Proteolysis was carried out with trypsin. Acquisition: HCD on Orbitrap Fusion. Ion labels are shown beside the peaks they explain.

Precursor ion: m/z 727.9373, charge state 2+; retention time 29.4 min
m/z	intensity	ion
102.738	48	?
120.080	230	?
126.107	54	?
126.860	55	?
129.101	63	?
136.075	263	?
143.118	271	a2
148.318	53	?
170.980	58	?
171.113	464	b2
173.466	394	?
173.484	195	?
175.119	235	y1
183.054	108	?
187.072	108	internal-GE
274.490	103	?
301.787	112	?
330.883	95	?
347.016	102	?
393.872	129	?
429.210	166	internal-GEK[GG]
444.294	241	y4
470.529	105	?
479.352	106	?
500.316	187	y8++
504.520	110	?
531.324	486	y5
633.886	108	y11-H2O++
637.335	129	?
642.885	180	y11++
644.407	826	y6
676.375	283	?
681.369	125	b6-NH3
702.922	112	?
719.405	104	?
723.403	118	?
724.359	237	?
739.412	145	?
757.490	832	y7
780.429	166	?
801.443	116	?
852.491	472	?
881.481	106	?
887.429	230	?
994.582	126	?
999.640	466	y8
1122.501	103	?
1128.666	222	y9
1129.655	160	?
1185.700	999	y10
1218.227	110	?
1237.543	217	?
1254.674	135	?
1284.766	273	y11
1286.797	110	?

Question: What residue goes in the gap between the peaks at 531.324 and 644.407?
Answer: Delta = 113.083; match: leucine or isoleucine (L/I) (residue mass 113.084).

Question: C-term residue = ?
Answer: Arginine, written R.

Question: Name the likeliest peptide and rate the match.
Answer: AVVGEK[GG]ILSGVIR
ID confidence: 0.99
Close rivals: n/a